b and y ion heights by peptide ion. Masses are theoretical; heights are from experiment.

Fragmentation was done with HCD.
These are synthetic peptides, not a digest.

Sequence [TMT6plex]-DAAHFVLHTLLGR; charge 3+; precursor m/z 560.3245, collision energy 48
175.119 139 y1
232.140 51 y2
312.669 493 b4++
345.197 354 b1
348.711 13 y6++
386.203 101 b5++
416.234 329 b2
435.737 25 b6++
458.309 89 y4
487.271 999 b3
559.356 202 y5
624.330 354 b4
696.415 114 y6
771.399 51 b5
809.499 89 y7
870.467 25 b6
908.568 38 y8
1055.636 25 y9

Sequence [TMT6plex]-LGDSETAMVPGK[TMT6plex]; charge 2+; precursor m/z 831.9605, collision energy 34
343.254 100 b1
376.276 120 y1
400.276 50 b2
433.297 40 y2
515.303 340 b3
530.350 999 y3
602.335 50 b4
629.418 110 y4
731.377 110 b5
760.459 50 y5
831.496 50 y6
903.462 200 b7
932.544 30 y7
1034.503 260 b8
1061.586 10 y8
1133.571 180 b9
1148.618 40 y9
1320.667 20 y11

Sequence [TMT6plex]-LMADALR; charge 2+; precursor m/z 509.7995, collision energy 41
175.119 719 y1
288.203 50 y2
343.254 220 b1
359.240 679 y3
474.295 170 b2
545.332 140 b3
660.359 999 b4
676.345 140 y6
731.396 310 b5

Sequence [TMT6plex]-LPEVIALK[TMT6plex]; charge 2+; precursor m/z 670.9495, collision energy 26
343.254 999 b1
376.276 90 y1
440.307 10 b2
489.360 60 y2
499.826 90 y7++
560.397 110 y3
569.350 80 b3
668.418 70 b4
673.481 100 y4
772.549 70 y5
781.502 80 b5
852.539 50 b6
901.592 20 y6
965.623 60 b7
998.645 999 y7

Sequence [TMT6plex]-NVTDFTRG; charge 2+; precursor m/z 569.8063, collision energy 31
232.140 20 y2
333.188 20 y3
344.213 140 b1
443.282 90 b2
480.257 709 y4
532.290 180 b7++
544.329 70 b3
595.283 40 y5
659.356 999 b4
696.331 120 y6
795.400 120 y7
806.425 250 b5
907.472 120 b6

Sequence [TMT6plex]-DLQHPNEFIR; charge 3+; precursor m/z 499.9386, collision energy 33
175.119 120 y1
288.203 40 y2
345.197 100 b1
362.203 110 b4++
388.208 390 y6++
435.271 100 y3
456.738 50 y7++
458.281 210 b2
467.751 40 b6++
532.272 80 b7++
564.314 150 y4
586.340 999 b3
605.806 60 b8++
662.348 20 b9++
678.357 350 y5
723.399 250 b4
775.410 799 y6
912.469 40 y7

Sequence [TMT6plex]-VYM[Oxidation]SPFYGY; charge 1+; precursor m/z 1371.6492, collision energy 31
182.081 25 y1
239.103 25 y2
329.239 812 b1
402.166 100 y3
492.302 999 b2
549.234 12 y4
639.337 575 b3
646.287 337 y5
726.369 537 b4
733.319 125 y6
823.422 25 b5
970.491 225 b6
1043.418 12 y8
1133.554 200 b7
1190.575 87 b8

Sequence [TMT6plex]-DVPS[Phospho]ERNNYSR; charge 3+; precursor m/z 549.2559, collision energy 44
175.119 779 y1
262.151 120 y2
345.197 999 b1
405.204 110 y6++
425.214 130 y3
444.266 669 b2
469.726 90 y7++
539.257 170 y4
653.300 220 y5

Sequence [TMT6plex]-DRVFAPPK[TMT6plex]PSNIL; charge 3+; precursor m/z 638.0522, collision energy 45
132.102 150 y1
245.186 90 y2
251.153 999 b2++
300.687 130 b3++
345.197 509 b1
374.221 420 b4++
409.740 390 b5++
458.266 739 b6++
501.298 340 b2
506.793 180 b7++
543.314 60 y5
547.842 40 y8++
600.367 140 b3
685.421 370 b8++
747.435 310 b4
777.464 70 b10++
818.472 390 b5
834.485 110 b11++
900.572 70 y6
997.624 80 y7
1012.578 80 b7
1094.677 60 y8

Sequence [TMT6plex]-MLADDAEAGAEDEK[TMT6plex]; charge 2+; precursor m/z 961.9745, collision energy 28
361.211 320 b1
376.276 410 y1
474.295 310 b2
505.318 999 y2
545.332 260 b3
620.345 170 y3
660.359 679 b4
749.388 110 y4
775.386 869 b5
846.423 160 b6
877.446 240 y6
948.484 430 y7
975.465 410 b7
1046.503 210 b8
1077.526 170 y8
1148.563 539 y9
1263.590 370 y10
1378.617 280 y11
1418.631 400 b12
1449.654 220 y12
1547.673 110 b13
1562.738 250 y13

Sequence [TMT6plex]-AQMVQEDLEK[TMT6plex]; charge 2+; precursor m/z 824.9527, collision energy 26
301.207 450 b1
376.276 769 y1
429.266 460 b2
505.318 270 y2
560.306 450 b3
618.402 999 y3
659.375 529 b4
733.429 270 y4
787.433 260 b5
862.472 150 y5
916.476 240 b6
990.531 480 y6
1031.503 909 b7
1089.599 340 y7
1144.587 140 b8
1220.639 210 y8
1273.630 400 b9
1348.698 310 y9

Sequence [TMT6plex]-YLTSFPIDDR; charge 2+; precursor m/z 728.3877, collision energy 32
175.119 470 y1
290.146 999 y2
393.234 250 b1
405.173 30 y3
506.318 180 b2
607.365 120 b3
615.310 90 y5
694.397 200 b4
762.378 40 y6
841.466 310 b5
849.410 70 y7
938.518 20 b6
950.458 140 y8
1051.603 50 b7
1063.542 150 y9
1166.630 330 b8
1281.656 120 b9